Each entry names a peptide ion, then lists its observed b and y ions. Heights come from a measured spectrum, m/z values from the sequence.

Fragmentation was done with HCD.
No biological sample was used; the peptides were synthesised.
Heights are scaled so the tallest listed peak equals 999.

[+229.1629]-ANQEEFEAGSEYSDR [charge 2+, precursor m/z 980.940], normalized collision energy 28
175.119 <999> <y1>
290.146 <80> <y2>
301.207 <320> <b1>
377.178 <120> <y3>
415.250 <130> <b2>
540.241 <380> <y4>
543.309 <170> <b3>
672.351 <360> <b4>
756.316 <120> <y6>
801.394 <400> <b5>
813.337 <150> <y7>
884.374 <400> <y8>
948.462 <200> <b6>
1013.417 <150> <y9>
1077.505 <490> <b7>
1148.542 <200> <b8>
1160.485 <230> <y10>
1289.528 <260> <y11>
1292.596 <90> <b10>
1418.571 <130> <y12>
1421.638 <250> <b11>
1660.672 <110> <y14>
1786.760 <140> <b14>

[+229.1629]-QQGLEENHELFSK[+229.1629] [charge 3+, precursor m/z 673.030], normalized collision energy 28
358.229 <40> <b1>
376.276 <200> <y1>
463.308 <320> <y2>
486.287 <30> <b2>
495.285 <120> <y6^2>
543.309 <40> <b3>
552.306 <80> <y7^2>
583.294 <320> <b8^2>
610.376 <529> <y3>
616.827 <20> <y8^2>
647.815 <999> <b9^2>
656.393 <60> <b4>
704.357 <380> <b10^2>
723.460 <490> <y4>
777.891 <90> <b11^2>
785.435 <100> <b5>
852.503 <190> <y5>
914.478 <110> <b6>
989.562 <30> <y6>
1028.521 <160> <b7>

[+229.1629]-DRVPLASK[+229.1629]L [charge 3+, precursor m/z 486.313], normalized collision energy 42
132.102 <61> <y1>
251.153 <999> <b2^2>
300.687 <46> <b3^2>
345.197 <261> <b1>
349.213 <138> <b4^2>
405.755 <138> <b5^2>
429.287 <31> <y6^2>
441.274 <123> <b6^2>
484.790 <77> <b7^2>
489.360 <246> <y2>
501.298 <169> <b2>
556.871 <154> <y8^2>
576.392 <630> <y3>
600.367 <46> <b3>
647.429 <815> <y4>
760.513 <184> <y5>
810.503 <46> <b5>
857.566 <261> <y6>
881.541 <61> <b6>
956.634 <61> <y7>
968.573 <61> <b7>

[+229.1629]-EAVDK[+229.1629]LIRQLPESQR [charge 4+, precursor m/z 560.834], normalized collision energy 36
175.119 <350> <y1>
308.656 <150> <y5^2>
359.213 <100> <b1>
390.210 <300> <y3>
430.250 <50> <b2>
461.962 <250> <b8^3>
501.305 <350> <b5^2>
504.648 <150> <b9^3>
519.252 <50> <y4>
529.318 <50> <b3>
532.996 <999> <y11^3>
542.343 <200> <b10^3>
557.847 <549> <b6^2>
614.389 <150> <b7^2>
616.305 <599> <y5>
617.708 <500> <b12^3>
628.041 <150> <y14^3>
644.345 <350> <b4>
646.719 <200> <b13^3>
689.405 <300> <b14^3>
692.440 <50> <b8^2>
729.389 <100> <y6>
857.448 <100> <y7>

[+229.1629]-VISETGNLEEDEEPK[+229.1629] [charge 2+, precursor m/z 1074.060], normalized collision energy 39
329.239 <599> <b1>
376.276 <140> <y1>
442.323 <280> <b2>
473.328 <999> <y2>
529.355 <140> <b3>
602.371 <70> <y3>
658.397 <170> <b4>
731.414 <140> <y4>
759.445 <90> <b5>
816.466 <60> <b6>
846.441 <40> <y5>
930.509 <130> <b7>
975.483 <30> <y6>
1043.593 <40> <b8>
1104.526 <30> <y7>
1172.636 <30> <b9>
1217.610 <10> <y8>
1301.679 <10> <b10>
1416.706 <20> <b11>

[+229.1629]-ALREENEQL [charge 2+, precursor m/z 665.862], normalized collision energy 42
132.102 <190> <y1>
260.160 <100> <y2>
301.207 <470> <b1>
350.221 <150> <b4^2>
414.291 <509> <b2>
414.742 <480> <b5^2>
471.764 <420> <b6^2>
536.285 <999> <b7^2>
570.393 <50> <b3>
600.315 <519> <b8^2>
699.435 <40> <b4>
828.478 <100> <b5>
917.432 <110> <y7>
942.521 <100> <b6>
1030.516 <70> <y8>
1071.563 <130> <b7>
1199.622 <20> <b8>

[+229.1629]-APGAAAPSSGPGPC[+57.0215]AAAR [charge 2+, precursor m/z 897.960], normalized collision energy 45
175.119 <500> <y1>
246.156 <80> <y2>
301.207 <999> <b1>
317.193 <90> <y3>
388.230 <130> <y4>
398.260 <50> <b2>
455.282 <190> <b3>
526.319 <400> <b4>
548.261 <20> <y5>
597.356 <350> <b5>
645.314 <120> <y6>
668.393 <330> <b6>
702.335 <70> <y7>
799.388 <150> <y8>
852.478 <30> <b8>
856.409 <160> <y9>
939.510 <30> <b9>
943.441 <100> <y10>
996.531 <60> <b10>
1030.474 <80> <y11>
1127.526 <270> <y12>
1150.605 <20> <b12>
1198.563 <60> <y13>
1269.600 <50> <y14>
1340.638 <20> <y15>
1397.659 <30> <y16>
1494.712 <110> <y17>

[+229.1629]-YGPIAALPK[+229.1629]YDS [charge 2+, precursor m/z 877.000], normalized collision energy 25
393.234 <330> <b1>
450.255 <210> <b2>
660.392 <100> <b4>
685.434 <160> <b9^2>
731.429 <160> <b5>
766.966 <170> <b10^2>
802.466 <150> <b6>
824.479 <999> <b11^2>
838.451 <490> <y5>
915.550 <270> <b7>
951.535 <110> <y6>
1022.572 <100> <y7>
1093.609 <70> <y8>
1303.746 <40> <y10>
1360.767 <100> <y11>

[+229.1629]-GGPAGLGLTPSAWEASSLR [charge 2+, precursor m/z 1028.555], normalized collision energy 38
175.119 <769> <y1>
287.192 <549> <b1>
288.203 <150> <y2>
344.213 <799> <b2>
375.235 <120> <y3>
441.266 <150> <b3>
462.267 <140> <y4>
512.303 <559> <b4>
533.304 <779> <y5>
569.324 <999> <b5>
662.347 <120> <y6>
682.409 <619> <b6>
739.430 <779> <b7>
848.426 <140> <y7>
852.514 <589> <b8>
919.463 <100> <y8>
953.562 <749> <b9>
1103.548 <689> <y10>
1137.646 <100> <b11>
1204.596 <210> <y11>
1208.684 <120> <b12>
1317.680 <100> <y12>
1374.701 <400> <y13>
1394.763 <40> <b13>
1487.785 <80> <y14>
1523.806 <40> <b14>
1544.807 <150> <y15>
1594.843 <20> <b15>
1615.844 <40> <y16>
1712.897 <60> <y17>
1769.918 <40> <y18>
1881.991 <30> <b18>

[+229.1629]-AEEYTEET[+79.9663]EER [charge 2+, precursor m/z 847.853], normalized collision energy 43
175.119 <999> <y1>
301.207 <380> <b1>
304.162 <689> <y2>
430.250 <460> <b2>
433.204 <130> <y3>
487.179 <70> <y7^2>
559.292 <749> <b3>
722.356 <410> <b4>
823.404 <250> <b5>
952.446 <220> <b6>
1081.489 <60> <b7>

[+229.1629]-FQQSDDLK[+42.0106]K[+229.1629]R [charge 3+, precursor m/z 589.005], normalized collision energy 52
175.119 <999> <y1>
266.692 <20> <y2^2>
351.745 <30> <y3^2>
377.239 <749> <b1>
408.287 <190> <y4^2>
465.800 <60> <y5^2>
505.297 <410> <b2>
523.314 <40> <y6^2>
532.377 <30> <y2>
633.356 <100> <b3>
702.482 <10> <y3>
720.388 <20> <b4>
815.566 <50> <y4>
835.415 <90> <b5>
930.593 <30> <y5>
950.442 <160> <b6>
1063.526 <10> <b7>
1132.652 <20> <y7>

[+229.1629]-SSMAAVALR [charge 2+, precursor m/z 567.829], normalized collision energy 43
175.119 <999> <y1>
288.203 <80> <y2>
317.202 <150> <b1>
359.240 <80> <y3>
404.234 <140> <b2>
458.309 <40> <y4>
529.346 <60> <y5>
535.275 <220> <b3>
600.383 <70> <y6>
606.312 <509> <b4>
677.349 <869> <b5>
731.423 <40> <y7>
776.417 <290> <b6>
818.455 <90> <y8>
847.455 <170> <b7>

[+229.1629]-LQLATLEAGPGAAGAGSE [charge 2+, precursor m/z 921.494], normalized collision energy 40
148.060 <240> <y1>
235.092 <210> <y2>
292.114 <90> <y3>
343.254 <400> <b1>
363.151 <20> <y4>
420.173 <30> <y5>
471.313 <859> <b2>
491.210 <30> <y6>
584.397 <639> <b3>
655.434 <879> <b4>
716.321 <40> <y9>
756.482 <999> <b5>
773.342 <10> <y10>
869.566 <410> <b6>
998.608 <679> <b7>
1069.646 <310> <b8>
1126.667 <380> <b9>
1280.741 <20> <b11>

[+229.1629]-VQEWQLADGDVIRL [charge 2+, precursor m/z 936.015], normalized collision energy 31
329.239 <363> <b1>
457.297 <272> <b2>
500.355 <545> <y4>
586.340 <363> <b3>
672.404 <999> <y6>
772.419 <182> <b4>
858.468 <182> <y8>
870.468 <272> <b13^2>
900.478 <272> <b5>
971.552 <91> <y9>
1013.562 <182> <b6>
1099.611 <91> <y10>
1199.626 <454> <b8>
1285.690 <182> <y11>
1371.674 <272> <b10>
1542.791 <182> <y13>